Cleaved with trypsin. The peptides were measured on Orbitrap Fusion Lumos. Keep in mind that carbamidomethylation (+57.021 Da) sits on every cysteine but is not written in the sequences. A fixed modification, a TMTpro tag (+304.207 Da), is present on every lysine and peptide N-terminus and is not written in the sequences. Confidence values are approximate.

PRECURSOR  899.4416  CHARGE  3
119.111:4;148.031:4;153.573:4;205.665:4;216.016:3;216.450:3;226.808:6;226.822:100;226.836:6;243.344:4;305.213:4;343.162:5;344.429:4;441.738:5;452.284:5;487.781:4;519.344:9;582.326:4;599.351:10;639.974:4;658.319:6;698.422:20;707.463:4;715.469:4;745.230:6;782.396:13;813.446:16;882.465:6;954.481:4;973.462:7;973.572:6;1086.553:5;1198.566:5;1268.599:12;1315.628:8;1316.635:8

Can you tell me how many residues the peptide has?
Residue count: 20.

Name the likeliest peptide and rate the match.
- FFVDCLNDLANETAPEMIRH [0.99]

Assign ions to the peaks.
305.213 intact tag
343.162 internal-LND
452.284 b1
599.351 b2
698.422 b3
782.396 y6
813.446 b4
954.481 y8
973.462 b5
1086.553 b6
1268.599 y11
1315.628 b8
1316.635 b8 iso1

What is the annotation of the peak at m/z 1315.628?
The ion b8 accounts for m/z 1315.628: the first 8 residues (FFVDCLND), charge 1+.